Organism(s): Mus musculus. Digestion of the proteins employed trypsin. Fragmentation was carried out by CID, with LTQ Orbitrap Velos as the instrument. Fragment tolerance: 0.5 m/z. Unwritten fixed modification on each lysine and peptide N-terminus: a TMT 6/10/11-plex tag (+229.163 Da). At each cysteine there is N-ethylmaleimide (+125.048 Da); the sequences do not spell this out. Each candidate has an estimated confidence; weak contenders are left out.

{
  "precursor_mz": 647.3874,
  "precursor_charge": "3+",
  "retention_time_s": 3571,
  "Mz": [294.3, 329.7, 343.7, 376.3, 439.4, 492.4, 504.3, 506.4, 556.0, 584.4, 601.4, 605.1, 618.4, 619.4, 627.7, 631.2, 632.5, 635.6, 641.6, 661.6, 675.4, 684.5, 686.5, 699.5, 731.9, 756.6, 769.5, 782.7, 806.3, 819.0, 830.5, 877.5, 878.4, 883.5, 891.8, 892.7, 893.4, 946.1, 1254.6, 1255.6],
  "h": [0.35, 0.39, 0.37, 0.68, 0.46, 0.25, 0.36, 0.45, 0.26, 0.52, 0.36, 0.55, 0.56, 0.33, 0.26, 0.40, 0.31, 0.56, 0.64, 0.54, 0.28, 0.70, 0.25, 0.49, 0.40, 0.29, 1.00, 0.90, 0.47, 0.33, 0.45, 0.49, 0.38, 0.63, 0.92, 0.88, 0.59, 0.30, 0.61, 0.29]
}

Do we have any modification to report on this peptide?
Negative.

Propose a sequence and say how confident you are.
KVPCVGLSIGVER
Reliability: almost certain, 99%

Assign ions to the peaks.
769.5 → b10 2+
684.5 → b8 2+
883.5 → b12 2+
1254.6 → y11
584.4 → b6 2+
506.4 → b4 2+
830.5 → y8
343.7 → b2 2+
294.3 → b1 2+
819.0 → b11 2+
756.6 → y7-NH3
1255.6 → y11 iso1
675.4 → b8-H2O 2+
627.7 → y11 2+
556.0 → b5 2+
686.5 → b2

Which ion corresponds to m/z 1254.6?
The annotation at m/z 1254.6 is y11, which stands for the last 11 residues (PCVGLSIGVER), charge 1+.